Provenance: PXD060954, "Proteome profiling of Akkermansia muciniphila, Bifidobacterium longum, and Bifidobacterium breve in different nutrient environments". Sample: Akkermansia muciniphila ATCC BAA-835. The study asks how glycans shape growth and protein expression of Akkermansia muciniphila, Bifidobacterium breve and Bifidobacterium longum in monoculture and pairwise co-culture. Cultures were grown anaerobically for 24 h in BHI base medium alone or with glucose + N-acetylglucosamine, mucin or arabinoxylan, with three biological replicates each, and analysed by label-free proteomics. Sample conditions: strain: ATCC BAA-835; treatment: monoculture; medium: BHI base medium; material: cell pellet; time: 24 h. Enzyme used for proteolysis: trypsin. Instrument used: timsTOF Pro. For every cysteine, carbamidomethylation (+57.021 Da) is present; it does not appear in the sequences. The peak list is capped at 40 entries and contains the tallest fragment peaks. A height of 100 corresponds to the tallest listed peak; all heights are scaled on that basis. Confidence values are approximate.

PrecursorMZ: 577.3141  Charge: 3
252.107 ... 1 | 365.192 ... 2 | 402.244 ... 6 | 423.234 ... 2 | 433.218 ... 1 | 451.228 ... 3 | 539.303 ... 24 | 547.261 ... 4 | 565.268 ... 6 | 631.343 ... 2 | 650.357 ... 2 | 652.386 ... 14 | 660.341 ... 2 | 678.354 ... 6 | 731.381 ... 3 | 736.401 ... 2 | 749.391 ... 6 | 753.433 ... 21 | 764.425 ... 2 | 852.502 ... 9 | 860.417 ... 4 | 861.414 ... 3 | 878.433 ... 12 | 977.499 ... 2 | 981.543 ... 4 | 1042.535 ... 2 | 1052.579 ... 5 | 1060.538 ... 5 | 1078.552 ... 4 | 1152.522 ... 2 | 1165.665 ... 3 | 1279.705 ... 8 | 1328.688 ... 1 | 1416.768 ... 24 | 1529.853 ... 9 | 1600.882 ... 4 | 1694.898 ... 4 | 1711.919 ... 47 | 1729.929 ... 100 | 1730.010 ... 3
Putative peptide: EALHNIAEVTLHNIR
Certainty: 0.99
Molecular formula: C75H124N24O23; Error: -3.8 ppm; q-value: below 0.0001; Measured neutral mass: 1728.920 Da
Fragment matches: HN internal = 252.107, LHN internal = 365.192, y(3) = 402.244, a(4) = 423.234, b(4)-H2O = 433.218, b(4) = 451.228, y(4) = 539.303, b(5)-H2O = 547.261, b(5) = 565.268, a(6) = 650.357, y(5) = 652.386, b(6)-H2O = 660.341, b(6) = 678.354, b(7)-H2O = 731.381, y(6)-NH3 = 736.401, b(7) = 749.391, y(6) = 753.433, y(7) = 852.502, b(8)-H2O = 860.417, b(8)-NH3 = 861.414, b(8) = 878.433, b(9) = 977.499, y(8) = 981.543, y(9) = 1052.579, b(10)-H2O = 1060.538, b(10) = 1078.552, y(10) = 1165.665, y(11) = 1279.705, b(12) = 1328.688, y(12) = 1416.768, y(13) = 1529.853, y(14) = 1600.882, precursor = 1729.929